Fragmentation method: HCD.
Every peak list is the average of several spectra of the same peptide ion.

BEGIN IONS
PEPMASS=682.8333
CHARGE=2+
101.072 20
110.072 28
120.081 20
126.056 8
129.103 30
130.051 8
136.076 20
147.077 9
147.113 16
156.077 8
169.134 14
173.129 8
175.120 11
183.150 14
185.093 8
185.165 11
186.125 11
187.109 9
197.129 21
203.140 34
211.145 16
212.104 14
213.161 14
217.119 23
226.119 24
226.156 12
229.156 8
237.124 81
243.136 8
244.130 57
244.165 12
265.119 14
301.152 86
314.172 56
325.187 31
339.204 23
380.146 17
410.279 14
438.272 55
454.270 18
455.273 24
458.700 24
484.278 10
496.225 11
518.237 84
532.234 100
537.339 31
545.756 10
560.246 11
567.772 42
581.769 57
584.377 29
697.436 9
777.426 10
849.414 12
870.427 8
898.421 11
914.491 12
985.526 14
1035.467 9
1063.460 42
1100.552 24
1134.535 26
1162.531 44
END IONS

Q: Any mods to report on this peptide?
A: Nope.

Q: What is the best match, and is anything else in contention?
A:
#1 TYDAHRDGFVIA: confident, 99%

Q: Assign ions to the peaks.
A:
imm H 110.07
imm F 120.08
imm Y 136.08
y2 203.14
a2 237.12
b2 265.12
b3 380.15
b8^2 458.70
b9^2 532.23
b10^2 581.77
y7 777.43
y8 914.49
y9 985.53
a9 1035.47
b9 1063.46
y10 1100.55
a10 1134.54
b10 1162.53

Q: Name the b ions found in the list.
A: b2, b3, b8, b9 and b10.

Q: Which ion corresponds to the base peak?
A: Peak m/z 532.234 -> b9^2: the first 9 residues (TYDAHRDGF), charge 2+.